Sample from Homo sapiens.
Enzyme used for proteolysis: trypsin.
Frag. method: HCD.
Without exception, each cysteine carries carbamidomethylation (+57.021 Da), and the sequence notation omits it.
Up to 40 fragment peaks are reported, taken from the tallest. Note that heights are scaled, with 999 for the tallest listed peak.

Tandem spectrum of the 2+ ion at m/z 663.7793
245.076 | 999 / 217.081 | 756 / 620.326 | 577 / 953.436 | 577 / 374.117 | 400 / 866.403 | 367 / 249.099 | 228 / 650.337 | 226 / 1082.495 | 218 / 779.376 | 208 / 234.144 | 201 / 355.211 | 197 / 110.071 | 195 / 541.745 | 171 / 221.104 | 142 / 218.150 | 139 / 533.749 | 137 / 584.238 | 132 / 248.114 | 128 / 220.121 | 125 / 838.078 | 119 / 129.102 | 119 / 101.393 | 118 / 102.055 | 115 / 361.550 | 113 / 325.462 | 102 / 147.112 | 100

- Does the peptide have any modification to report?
  No.

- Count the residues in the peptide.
  12 residues.

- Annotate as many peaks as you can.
  147.112: y1 | 218.150: y2 | 355.211: y3 | 650.337: y6 | 779.376: y7 | 866.403: y8 | 953.436: y9 | 1082.495: y10 | 541.745: y10^2 | 245.076: b2 | 374.117: b3 | 129.102: y1-H2O | 217.081: a2 | 102.055: E immonium | 110.071: H immonium

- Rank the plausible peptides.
  DEESSEGTHHAK (very likely)

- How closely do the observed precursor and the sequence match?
  Against the calculated m/z of 663.7815, the error is -3.3 ppm.

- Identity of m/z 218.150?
  At m/z 218.150 the ion is y2, which denotes the last 2 residues (AK), charge 1+.

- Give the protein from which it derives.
  Nipped-B-like protein (NIPBL, Q6KC79), residues 1697 to 1708.

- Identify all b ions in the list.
  b2 and b3.